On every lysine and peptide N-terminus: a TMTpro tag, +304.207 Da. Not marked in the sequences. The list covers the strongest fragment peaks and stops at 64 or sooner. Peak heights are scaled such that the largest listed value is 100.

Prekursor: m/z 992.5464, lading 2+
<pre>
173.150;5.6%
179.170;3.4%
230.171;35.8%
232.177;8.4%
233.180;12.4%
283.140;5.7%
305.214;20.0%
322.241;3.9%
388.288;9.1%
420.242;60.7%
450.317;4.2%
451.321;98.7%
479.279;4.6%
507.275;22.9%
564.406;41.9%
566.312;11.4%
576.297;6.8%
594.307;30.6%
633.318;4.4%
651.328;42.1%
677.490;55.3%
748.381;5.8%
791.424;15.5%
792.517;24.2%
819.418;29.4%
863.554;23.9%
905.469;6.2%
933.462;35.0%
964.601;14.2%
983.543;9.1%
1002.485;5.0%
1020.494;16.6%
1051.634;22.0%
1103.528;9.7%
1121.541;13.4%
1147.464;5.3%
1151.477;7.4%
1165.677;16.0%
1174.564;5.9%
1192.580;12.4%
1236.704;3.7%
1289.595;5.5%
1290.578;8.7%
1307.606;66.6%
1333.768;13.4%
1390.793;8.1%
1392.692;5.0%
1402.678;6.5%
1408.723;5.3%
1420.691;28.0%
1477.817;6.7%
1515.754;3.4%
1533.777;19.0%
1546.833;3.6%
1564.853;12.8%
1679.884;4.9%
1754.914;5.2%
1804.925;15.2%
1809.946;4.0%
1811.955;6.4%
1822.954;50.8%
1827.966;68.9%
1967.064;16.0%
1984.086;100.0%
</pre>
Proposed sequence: DSSGPANSTADLLK 99%
Modifications: only the fixed ones | Chemical formula: C72[13C]14H144N18[15N]4O30 | Calculated mass: 1983.0770 Da | Mass error: +0.6 ppm | Share of listed intensity explained: 78% | Backbone bonds with an ion: 13 of 13 | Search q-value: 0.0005 | Protein: Tensin-1 (TNS1, Q9HBL0) | Taxon: Homo sapiens | Precursor neutral mass: 1983.078 Da
Ion assignments:
<pre>
173.150;5.6% (n/a)
179.170;3.4% (n/a)
230.171;35.8% (n/a)
232.177;8.4% (n/a)
233.180;12.4% (n/a)
283.140;5.7% (internal-PAN)
305.214;20.0% (intact tag)
322.241;3.9% (n/a)
388.288;9.1% (n/a)
420.242;60.7% (b1)
450.317;4.2% (n/a)
451.321;98.7% (y1)
479.279;4.6% (a2)
507.275;22.9% (b2)
564.406;41.9% (y2)
566.312;11.4% (a3)
576.297;6.8% (b3-H2O)
594.307;30.6% (b3)
633.318;4.4% (b4-H2O)
651.328;42.1% (b4)
677.490;55.3% (y3)
748.381;5.8% (b5)
791.424;15.5% (a6)
792.517;24.2% (y4)
819.418;29.4% (b6)
863.554;23.9% (y5)
905.469;6.2% (a7)
933.462;35.0% (b7)
964.601;14.2% (y6)
983.543;9.1% (precursor-H2O++)
1002.485;5.0% (b8-H2O)
1020.494;16.6% (b8)
1051.634;22.0% (y7)
1103.528;9.7% (b9-H2O)
1121.541;13.4% (b9)
1147.464;5.3% (n/a)
1151.477;7.4% (n/a)
1165.677;16.0% (y8)
1174.564;5.9% (b10-H2O)
1192.580;12.4% (b10)
1236.704;3.7% (y9)
1289.595;5.5% (b11-H2O)
1290.578;8.7% (b11-NH3)
1307.606;66.6% (b11)
1333.768;13.4% (y10)
1390.793;8.1% (y11)
1392.692;5.0% (a12)
1402.678;6.5% (b12-H2O)
1408.723;5.3% (n/a)
1420.691;28.0% (b12)
1477.817;6.7% (y12)
1515.754;3.4% (b13-H2O)
1533.777;19.0% (b13)
1546.833;3.6% (y13-H2O)
1564.853;12.8% (y13)
1679.884;4.9% (n/a)
1754.914;5.2% (n/a)
1804.925;15.2% (n/a)
1809.946;4.0% (n/a)
1811.955;6.4% (n/a)
1822.954;50.8% (n/a)
1827.966;68.9% (n/a)
1967.064;16.0% (n/a)
1984.086;100.0% (precursor)
</pre>

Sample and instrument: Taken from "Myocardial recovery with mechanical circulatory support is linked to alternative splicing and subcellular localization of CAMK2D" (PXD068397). The sample was obtained from Homo sapiens. Peptides were generated by digestion with trypsin. The mass spectrometer used for acquisition was Q Exactive HF-X. Fragment peaks have been charge-reduced to 1+ wherever their charge could be determined.